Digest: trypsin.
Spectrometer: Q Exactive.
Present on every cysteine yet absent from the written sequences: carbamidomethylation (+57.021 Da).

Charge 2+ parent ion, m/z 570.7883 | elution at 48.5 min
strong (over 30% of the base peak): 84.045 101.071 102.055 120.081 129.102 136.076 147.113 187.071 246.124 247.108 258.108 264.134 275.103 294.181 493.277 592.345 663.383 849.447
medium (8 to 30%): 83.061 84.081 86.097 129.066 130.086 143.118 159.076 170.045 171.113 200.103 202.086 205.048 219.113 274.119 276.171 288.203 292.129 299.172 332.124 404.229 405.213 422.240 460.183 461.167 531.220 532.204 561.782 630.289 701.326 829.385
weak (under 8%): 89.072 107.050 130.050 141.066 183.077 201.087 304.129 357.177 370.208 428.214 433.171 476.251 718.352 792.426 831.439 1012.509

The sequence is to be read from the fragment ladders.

Precursor: m/z 570.7883; charge: 2+; neutral mass: 1139.562 Da.

y series, reading in from the C-terminus, initial value water plus a proton (19.018):
y1 147.113: +128.095 = K
y2 294.181: +147.068 = F
y3 422.240: +128.059 = Q
y4 493.277: +71.037 = A
y5 592.345: +99.068 = V
y6 663.383: +71.038 = A
y7 792.426: +129.043 = E
y8 849.447: +57.021 = G
y9 1012.509: +163.062 = Y
MH+ exceeds the last y ion by 128.06, corresponding to Q

The matched sequence, QYGEAVAQFK, has a theoretical mass of 1139.561 Da.

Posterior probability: 0.99
Ions assigned: 187.071 (int GE); 493.277 (y4); 294.181 (y2); 264.134 (a2); 663.383 (y6); 849.447 (y8); 258.108 (int GEA); 136.076 (imm. Y); 147.113 (y1); 101.071 (a1); 120.081 (imm. F); 84.045 (imm. E-18); 129.102 (y1-18); 102.055 (imm. E); 275.103 (b2-17); 592.345 (y5); 200.103 (int AQ); 84.081 (imm. K-17); 130.086 (y1-17); 274.119 (b2-18); 630.289 (b6-18); 405.213 (y3-17); 701.326 (b7-18); 422.240 (y3); 829.385 (b8-18); 461.167 (b4-17); 159.076 (int GE-28); 531.220 (b5-18); 404.229 (y3-18); 532.204 (b5-17); 171.113 (int AV); 276.171 (y2-18); 332.124 (b3-17); 299.172 (int VAQ); 460.183 (b4-18); 561.782 (prec-18(2+)); 143.118 (int AV-28); 292.129 (b2); 201.087 (int EA); 792.426 (y7); 370.208 (int AVAQ); 831.439 (y8-18); 1012.509 (y9); 357.177 (int GEAV); 476.251 (y4-17); 183.077 (int EA-18)